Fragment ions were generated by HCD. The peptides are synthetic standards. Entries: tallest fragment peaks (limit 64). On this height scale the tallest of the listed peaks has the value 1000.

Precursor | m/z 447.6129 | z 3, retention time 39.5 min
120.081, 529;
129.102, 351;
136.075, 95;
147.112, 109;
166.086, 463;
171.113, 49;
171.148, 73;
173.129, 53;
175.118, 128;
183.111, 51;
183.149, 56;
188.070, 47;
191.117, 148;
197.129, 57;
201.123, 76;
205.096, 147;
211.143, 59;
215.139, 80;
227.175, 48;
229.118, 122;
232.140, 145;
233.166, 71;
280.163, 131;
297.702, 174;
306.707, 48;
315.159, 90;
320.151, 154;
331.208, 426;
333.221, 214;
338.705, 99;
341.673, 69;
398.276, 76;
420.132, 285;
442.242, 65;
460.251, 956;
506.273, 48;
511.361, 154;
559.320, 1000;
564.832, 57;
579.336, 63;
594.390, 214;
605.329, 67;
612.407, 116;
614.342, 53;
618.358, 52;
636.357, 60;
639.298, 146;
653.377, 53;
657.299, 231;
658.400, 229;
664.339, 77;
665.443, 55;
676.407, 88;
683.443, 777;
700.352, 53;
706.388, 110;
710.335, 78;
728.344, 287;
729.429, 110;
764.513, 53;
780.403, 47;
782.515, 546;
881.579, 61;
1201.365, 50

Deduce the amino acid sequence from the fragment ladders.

Precursor at m/z 447.6129 and 3+, hence neutral mass 1339.817 Da.

From the C-terminus, the y series, with water plus one proton (19.018) as its origin:
y1 175.118: +156.100 = R
y2 232.140: +57.022 = G
y3 331.208: +99.068 = V
y4 460.251: +129.043 = E
y5 559.320: +99.069 = V
y7 729.429: +170.109 = a mass that would fit A + V, or G + L/I
Subtract the last y ion from the whole peptide (MH+): 611.40 = a stretch of undetermined residues

b ions, from the N-terminus, starting at a proton (1.007):
b(n) 398.276: +397.269 = a stretch of undetermined residues
b(n) 511.361: +113.085 = L/I
b(n) 612.407: +101.046 = T
b(n) 683.443: +71.036 = A
b(n) 782.515: +99.072 = V
b(n) 881.579: +99.064 = V

So far the sequence reads <gap 397.269>LTAVVEVGR, with masses in place of the unread parts. L is written for L/I.

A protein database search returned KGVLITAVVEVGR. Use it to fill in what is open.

397.269 = KGVL (calculated 397.269)
Peptide mass: 1339.819 Da (calculated).

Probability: 0.99
Peaks accounted for: 171.113 internal AV, 175.118 y1, 197.129 internal IT-H2O, 201.123 internal VE-CO, 215.139 internal IT, 227.175 internal LI, 229.118 internal VE, 232.140 y2, 280.163 y5(2+), 297.702 b6-H2O(2+), 306.707 b6(2+), 331.208 y3, 333.221 b7-H2O(2+), 398.276 b4, 442.242 y4-H2O, 460.251 y4, 511.361 b5, 559.320 y5, 594.390 b6-H2O, 612.407 b6, 665.443 b7-H2O, 683.443 b7, 729.429 y7, 782.515 b8, 881.579 b9